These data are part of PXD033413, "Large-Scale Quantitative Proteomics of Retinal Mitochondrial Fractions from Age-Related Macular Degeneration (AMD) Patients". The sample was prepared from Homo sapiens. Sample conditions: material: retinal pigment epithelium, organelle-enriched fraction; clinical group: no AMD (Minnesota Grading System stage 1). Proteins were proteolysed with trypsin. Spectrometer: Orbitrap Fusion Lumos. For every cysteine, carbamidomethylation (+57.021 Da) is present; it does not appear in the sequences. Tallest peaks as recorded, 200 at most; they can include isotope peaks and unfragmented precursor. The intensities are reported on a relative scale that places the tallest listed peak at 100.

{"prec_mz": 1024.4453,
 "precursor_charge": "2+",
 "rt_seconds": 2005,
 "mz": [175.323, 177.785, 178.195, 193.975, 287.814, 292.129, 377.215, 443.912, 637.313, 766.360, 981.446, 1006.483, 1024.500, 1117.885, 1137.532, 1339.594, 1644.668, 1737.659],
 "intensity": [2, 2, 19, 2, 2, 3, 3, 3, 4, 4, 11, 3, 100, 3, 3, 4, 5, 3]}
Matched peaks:
m/z 292.129: b3
m/z 637.313: y7
m/z 766.360: y8
m/z 981.446: y10
m/z 1137.532: y12
m/z 1339.594: y14
Proposed peptide: FSGISGCSDGVSQEGSASSTK (probable)
Molecular formula: C81H130N24O36S
Calculated monoisotopic mass: 2046.8800 Da
Explained intensity: 16%
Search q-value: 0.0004
Observed mass: 2046.876 Da